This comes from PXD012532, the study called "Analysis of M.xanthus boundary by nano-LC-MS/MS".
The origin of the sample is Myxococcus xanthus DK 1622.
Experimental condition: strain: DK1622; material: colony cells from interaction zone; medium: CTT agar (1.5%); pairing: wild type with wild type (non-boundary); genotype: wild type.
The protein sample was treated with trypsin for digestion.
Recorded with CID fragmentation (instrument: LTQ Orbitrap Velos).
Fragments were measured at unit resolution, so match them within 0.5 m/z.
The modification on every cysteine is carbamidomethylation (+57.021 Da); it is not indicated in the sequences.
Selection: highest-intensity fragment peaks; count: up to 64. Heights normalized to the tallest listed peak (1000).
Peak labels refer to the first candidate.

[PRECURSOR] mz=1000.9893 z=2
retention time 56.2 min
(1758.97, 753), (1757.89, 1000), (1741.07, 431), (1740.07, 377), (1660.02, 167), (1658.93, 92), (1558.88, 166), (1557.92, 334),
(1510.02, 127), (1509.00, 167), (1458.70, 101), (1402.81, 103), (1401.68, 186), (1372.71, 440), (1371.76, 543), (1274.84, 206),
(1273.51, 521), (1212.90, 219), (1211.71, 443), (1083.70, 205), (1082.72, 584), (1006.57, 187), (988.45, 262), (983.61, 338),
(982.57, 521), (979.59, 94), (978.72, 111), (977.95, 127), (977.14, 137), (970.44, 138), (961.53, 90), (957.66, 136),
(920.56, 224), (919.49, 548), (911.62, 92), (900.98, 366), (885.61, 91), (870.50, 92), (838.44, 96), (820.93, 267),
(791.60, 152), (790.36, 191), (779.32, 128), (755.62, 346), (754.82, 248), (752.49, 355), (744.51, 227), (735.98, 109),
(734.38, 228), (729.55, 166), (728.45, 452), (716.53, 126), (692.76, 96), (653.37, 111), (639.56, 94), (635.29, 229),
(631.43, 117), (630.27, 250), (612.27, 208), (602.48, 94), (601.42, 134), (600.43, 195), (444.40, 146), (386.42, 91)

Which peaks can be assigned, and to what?
444.40 y4; 600.43 y6; 612.27 b5-H2O; 630.27 b5; 631.43 b5 isotope; 653.37 y7-H2O; 728.45 y8; 729.55 y8 isotope; 790.36 b6; 900.98 y17(2+); 919.49 b7; 920.56 b7 isotope; 988.45 b8-H2O; 1006.57 b8; 1082.72 y12; 1083.70 y12 isotope; 1211.71 y13; 1212.90 y13 isotope; 1273.51 b11; 1371.76 y14; 1372.71 y14 isotope; 1401.68 b13; 1402.81 b13 isotope; 1458.70 b14; 1557.92 b15; 1558.88 b15 isotope; 1658.93 b16; 1757.89 b17; 1758.97 b17 isotope

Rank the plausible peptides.
TVYEHCESPGLGAGVTVPK (confident, 99%)